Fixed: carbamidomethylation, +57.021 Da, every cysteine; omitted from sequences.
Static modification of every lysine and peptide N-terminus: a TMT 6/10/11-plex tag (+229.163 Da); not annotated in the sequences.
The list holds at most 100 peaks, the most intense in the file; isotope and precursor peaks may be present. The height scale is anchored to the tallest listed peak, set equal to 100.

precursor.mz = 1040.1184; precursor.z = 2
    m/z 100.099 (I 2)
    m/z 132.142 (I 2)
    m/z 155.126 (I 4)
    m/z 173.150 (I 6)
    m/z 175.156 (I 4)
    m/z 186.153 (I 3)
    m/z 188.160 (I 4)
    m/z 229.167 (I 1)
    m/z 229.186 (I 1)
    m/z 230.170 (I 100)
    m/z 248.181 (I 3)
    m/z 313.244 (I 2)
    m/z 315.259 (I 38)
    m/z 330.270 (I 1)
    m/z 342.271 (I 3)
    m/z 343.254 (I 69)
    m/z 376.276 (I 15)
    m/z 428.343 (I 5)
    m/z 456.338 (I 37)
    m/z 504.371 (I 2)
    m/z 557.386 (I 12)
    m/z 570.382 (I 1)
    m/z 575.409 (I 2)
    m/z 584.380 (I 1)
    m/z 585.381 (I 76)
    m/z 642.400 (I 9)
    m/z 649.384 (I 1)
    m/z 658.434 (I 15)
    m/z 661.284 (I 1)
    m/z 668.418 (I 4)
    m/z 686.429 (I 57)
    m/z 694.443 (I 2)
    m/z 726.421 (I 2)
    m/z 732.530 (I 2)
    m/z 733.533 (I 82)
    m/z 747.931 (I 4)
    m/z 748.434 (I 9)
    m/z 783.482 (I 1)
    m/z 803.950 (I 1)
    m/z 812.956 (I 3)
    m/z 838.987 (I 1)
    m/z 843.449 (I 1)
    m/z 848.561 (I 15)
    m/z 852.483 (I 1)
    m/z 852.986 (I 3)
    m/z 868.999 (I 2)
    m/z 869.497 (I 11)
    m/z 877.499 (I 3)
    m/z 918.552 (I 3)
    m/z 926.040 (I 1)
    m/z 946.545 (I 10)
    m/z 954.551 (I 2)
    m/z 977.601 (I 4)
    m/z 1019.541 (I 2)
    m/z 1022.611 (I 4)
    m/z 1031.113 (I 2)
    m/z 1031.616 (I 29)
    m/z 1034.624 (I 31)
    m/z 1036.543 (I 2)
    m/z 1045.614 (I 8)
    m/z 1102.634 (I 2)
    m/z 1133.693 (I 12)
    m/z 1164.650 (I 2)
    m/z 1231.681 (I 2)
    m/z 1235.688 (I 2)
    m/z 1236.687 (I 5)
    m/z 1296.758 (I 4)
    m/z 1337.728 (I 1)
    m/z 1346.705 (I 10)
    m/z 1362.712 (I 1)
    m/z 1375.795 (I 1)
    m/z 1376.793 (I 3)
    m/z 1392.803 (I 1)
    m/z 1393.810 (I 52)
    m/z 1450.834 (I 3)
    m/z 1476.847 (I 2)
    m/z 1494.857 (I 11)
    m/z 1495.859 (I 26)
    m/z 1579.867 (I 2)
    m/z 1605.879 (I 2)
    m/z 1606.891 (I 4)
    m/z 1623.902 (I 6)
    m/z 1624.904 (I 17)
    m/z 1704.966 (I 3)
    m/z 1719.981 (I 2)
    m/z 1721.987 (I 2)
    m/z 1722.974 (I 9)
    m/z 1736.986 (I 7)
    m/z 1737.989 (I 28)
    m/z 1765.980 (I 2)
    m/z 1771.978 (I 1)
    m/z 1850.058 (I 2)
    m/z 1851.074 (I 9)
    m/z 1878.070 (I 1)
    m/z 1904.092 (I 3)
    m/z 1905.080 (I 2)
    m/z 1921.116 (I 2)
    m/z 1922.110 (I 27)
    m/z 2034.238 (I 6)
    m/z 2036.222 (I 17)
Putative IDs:
1. ILETPYVGEDKK [confident]
Modified residues: only the fixed ones
Chemical formula: C87[13C]12H162N17[15N]3O27
Theoretical neutral mass: 2078.2232 Da
Bonds covered: 11 of 11
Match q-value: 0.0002
Protein match: Probable endonuclease 4 (nfo, P63537)
Protein's organism: Staphylococcus aureus
Assigned peaks:
230.170	intact tag
315.259	a1
343.254	b1
376.276	y1
428.343	a2
456.338	b2
557.386	a3
585.381	b3
658.434	a4
661.284	int. PYVGED
668.418	b4-H2O
686.429	b4
733.533	y2
747.931	y9++
783.482	b5
848.561	y3
852.483	b11++
868.999	y11++
918.552	a6
946.545	b6
977.601	y4
1031.113	prec-H2O++
1034.624	y5
1045.614	b7
1102.634	b8
1133.693	y6
1231.681	b9
1296.758	y7
1346.705	b10
1375.795	y8-H2O
1376.793	y8-NH3
1393.810	y8
1476.847	y9-H2O
1494.857	y9
1605.879	y10-H2O
1623.902	y10
1736.986	y11

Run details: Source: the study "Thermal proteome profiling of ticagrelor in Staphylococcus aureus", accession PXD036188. The sample originates from Staphylococcus aureus. Experimental condition: tmt mix: ticagrelor doses and temperatures (2D thermal proteome profiling). The peptides result from digestion with trypsin. Run on Q Exactive.